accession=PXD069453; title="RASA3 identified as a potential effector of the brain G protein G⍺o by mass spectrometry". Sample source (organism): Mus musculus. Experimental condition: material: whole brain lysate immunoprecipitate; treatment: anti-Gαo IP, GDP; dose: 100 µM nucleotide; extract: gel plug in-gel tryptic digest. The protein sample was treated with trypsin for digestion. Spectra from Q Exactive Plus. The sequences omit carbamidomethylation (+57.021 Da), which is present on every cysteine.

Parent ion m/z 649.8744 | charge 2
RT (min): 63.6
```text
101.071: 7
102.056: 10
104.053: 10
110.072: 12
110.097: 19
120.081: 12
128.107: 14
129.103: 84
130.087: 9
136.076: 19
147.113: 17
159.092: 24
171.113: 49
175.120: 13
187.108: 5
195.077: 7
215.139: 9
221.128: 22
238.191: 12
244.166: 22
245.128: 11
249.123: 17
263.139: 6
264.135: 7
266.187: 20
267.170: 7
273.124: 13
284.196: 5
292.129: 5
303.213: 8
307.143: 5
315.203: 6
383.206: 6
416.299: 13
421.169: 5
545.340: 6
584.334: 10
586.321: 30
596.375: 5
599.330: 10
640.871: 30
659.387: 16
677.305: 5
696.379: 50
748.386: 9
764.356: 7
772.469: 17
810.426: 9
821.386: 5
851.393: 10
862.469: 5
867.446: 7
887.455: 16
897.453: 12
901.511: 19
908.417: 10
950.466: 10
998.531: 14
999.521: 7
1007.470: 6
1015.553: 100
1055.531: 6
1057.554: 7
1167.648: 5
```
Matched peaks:
y1: 175.12
y3: 416.30
y5: 659.39
y6: 772.47
a1: 101.07
prec-H2O²⁺: 640.87
Proposed sequence: QDLAVLQDKLR
Assignment confidence: 70%
Measured neutral mass: 1297.734 Da